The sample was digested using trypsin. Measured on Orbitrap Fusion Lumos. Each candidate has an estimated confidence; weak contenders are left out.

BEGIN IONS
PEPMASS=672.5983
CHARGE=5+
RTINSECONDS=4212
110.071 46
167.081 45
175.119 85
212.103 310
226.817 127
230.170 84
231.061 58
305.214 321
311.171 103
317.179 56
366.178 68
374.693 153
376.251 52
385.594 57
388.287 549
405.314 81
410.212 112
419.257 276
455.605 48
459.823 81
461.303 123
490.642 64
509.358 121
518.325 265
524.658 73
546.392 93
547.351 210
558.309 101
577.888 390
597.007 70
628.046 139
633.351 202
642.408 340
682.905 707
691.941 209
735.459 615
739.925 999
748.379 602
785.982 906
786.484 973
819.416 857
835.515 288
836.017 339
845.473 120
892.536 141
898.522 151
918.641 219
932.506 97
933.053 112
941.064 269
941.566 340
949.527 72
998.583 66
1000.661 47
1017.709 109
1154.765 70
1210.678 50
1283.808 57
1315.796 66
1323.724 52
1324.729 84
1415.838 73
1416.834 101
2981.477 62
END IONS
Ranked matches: {"(tmtpro)-NVDDALK(tmtpro)NPNVTSVEHVVVLK(tmtpro)R": 0.99}
Modifications: a TMTpro tag on the N-terminus, a TMTpro tag on K7 and a TMTpro tag on K21; Calculated monoisotopic mass: 3357.9554 Da; Precursor error: -0.1 ppm; Share of listed intensity explained: 80%; Bonds covered: 18 of 21; Measured neutral mass: 3357.955 Da; Residues the ladder does not order: V18-K21
Peak annotations:
175.119 y1
918.641 y5
459.823 y5(2+)
1017.709 y6
509.358 y6(2+)
1154.765 y7
577.888 y7(2+)
385.594 y7(3+)
1283.808 y8
642.408 y8(2+)
691.941 y9(2+)
735.459 y10(2+)
490.642 y10(3+)
785.982 y11(2+)
835.515 y12(2+)
892.536 y13(2+)
941.064 y14(2+)
419.257 b1
518.325 b2
633.351 b3
748.379 b4
819.416 b5
932.506 b6
682.905 b7(2+)
739.925 b8(2+)
845.473 b10(2+)
212.103 NP internal
231.061 DD internal
311.171 PNV internal
366.178 VEH internal
546.392 LK(tmtpro) internal
547.351 K(tmtpro)N internal
110.071 imm(H)
305.214 tag ion
786.484 y11(2+) M+1
836.017 y12(2+) M+1
941.566 y14(2+) M+1